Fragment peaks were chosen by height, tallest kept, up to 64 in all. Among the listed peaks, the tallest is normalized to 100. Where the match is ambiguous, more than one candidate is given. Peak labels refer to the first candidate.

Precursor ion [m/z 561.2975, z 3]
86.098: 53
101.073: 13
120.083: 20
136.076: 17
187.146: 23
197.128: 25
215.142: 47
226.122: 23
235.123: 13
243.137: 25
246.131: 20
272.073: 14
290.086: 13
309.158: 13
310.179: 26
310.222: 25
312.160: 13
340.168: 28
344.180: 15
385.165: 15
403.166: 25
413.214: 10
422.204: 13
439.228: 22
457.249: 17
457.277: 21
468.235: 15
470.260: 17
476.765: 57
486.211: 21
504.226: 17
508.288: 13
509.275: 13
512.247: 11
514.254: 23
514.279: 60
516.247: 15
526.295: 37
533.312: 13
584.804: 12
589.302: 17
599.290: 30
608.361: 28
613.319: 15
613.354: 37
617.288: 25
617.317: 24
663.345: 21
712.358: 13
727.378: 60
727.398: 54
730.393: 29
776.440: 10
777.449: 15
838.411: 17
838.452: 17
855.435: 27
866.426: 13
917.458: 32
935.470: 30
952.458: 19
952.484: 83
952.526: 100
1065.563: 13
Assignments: [(310.18, "y2+ +YK"), (457.25, "y3+ +F"), (727.38, "y6+ +NVG"), (855.44, "y7+ +Q"), (952.48, "y8+ +P"), (1065.56, "y9+ +L"), (215.14, "b2+ +IT"), (617.29, "b5+ +LEC(cam)"), (730.39, "b6+ +L"), (838.41, "y7-NH3+"), (935.47, "y8-NH3+"), (468.24, "y8-NH3++"), (197.13, "b2-H2O+"), (599.29, "b5-H2O+"), (712.36, "b6-H2O+"), (187.15, "a2+"), (589.30, "a5+"), (344.18, "internal TLE"), (403.17, "internal LEC(cam)"), (439.23, "internal PQNV"), (516.25, "internal LEC(cam)L"), (86.10, "imm(L/I)"), (120.08, "imm(F)"), (136.08, "imm(Y)")]
Shortlist:
#1 ITLEC(cam)LPQNVGFYK | firm, 99%
Molecular formula: C77H120N18O22S
Precursor mass error: +9.6 ppm
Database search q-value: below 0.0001
Protein: Glucosamine 6-phosphate N-acetyltransferase (GNPNAT1, Q96EK6)
Location: 153-166
Protein's organism: Homo sapiens

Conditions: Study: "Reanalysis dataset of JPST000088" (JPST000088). Organism(s): Homo sapiens. Proteolysis was carried out with trypsin. The peptides were measured on TripleTOF 5600.